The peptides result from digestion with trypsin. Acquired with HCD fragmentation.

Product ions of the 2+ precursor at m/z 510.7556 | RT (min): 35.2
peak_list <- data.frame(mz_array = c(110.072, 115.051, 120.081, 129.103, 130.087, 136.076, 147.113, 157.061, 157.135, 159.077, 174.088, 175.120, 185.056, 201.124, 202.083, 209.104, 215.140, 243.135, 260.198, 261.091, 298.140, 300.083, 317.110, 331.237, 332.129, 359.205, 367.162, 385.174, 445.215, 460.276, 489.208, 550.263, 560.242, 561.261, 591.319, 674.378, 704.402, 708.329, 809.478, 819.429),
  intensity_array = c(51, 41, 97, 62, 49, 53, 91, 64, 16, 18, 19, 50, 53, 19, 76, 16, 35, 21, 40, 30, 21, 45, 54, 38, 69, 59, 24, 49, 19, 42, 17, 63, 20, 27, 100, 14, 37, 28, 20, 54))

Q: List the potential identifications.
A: SNDLMEAIK
Estimated probability: 99%
Next best: none found

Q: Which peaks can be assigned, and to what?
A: 591.32 -> y5, 147.11 -> y1, 202.08 -> b2, 332.13 -> MEA internal, 129.10 -> y1-18, 819.43 -> y7, 317.11 -> b3, 185.06 -> b2-17, 130.09 -> y1-17, 300.08 -> b3-17, 460.28 -> y4, 260.20 -> y2, 331.24 -> y3, 704.40 -> y6, 261.09 -> ME internal, 174.09 -> a2, 445.22 -> LMEA internal

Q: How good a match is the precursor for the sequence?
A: Using the theoretical m/z of 510.7551, one obtains an error of +0.9 ppm.

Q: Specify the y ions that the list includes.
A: y1, y2, y3, y4, y5, y6 and y7.

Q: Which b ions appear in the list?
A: b2 and b3.